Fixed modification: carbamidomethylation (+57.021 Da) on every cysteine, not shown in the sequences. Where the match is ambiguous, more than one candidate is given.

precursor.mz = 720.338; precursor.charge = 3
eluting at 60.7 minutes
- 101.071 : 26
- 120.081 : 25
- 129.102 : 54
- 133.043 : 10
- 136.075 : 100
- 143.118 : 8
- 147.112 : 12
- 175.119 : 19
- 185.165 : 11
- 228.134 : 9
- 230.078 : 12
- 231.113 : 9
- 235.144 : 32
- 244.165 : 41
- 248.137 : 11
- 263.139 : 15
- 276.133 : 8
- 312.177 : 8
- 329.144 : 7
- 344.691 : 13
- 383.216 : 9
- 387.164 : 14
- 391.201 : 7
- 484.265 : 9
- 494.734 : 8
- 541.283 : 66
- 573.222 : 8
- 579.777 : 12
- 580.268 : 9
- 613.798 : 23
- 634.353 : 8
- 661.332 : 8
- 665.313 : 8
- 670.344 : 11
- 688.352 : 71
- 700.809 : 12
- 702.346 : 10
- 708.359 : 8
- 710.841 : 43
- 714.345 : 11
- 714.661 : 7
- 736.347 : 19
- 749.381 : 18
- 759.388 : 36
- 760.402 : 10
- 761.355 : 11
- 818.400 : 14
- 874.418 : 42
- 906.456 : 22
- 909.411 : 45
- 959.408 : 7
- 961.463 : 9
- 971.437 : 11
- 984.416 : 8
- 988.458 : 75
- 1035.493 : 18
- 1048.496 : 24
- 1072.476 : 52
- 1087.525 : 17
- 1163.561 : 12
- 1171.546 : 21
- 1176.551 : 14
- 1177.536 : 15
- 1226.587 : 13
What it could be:
1) KLASYADCYVNDAFGTAHR (secure)
Calculated monoisotopic mass: 2157.9902 Da
Bond coverage: 14 of 18
Order not fixed by the main ion series: K1-L2, A3-A6
Peak labels: 136.075: immonium Y | 988.458: y9 | 688.352: y6 | 541.283: y5 | 1072.476: b9 | 909.411: b8 | 874.418: y8 | 759.388: y7 | 235.144: internal YV-CO | 120.081: immonium F | 1171.546: b10 | 175.119: y1 | 749.381: b7 | 1087.525: y10 | 263.139: internal YV | 700.809: b12²⁺ | 230.078: internal ND | 670.344: y6-H2O | 971.437: y9-NH3 | 133.043: immonium C(cam) | 484.265: y4 | 383.216: y3 | 494.734: y9²⁺ | 634.353: b6 | 276.133: internal AFG | 312.177: y2 | 714.661: precursor-NH3³⁺ | 959.408: y17²⁺ | 329.144: internal VND

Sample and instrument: Digestion of the proteins employed trypsin. Fragmentation: HCD; instrument: Orbitrap Exploris 480.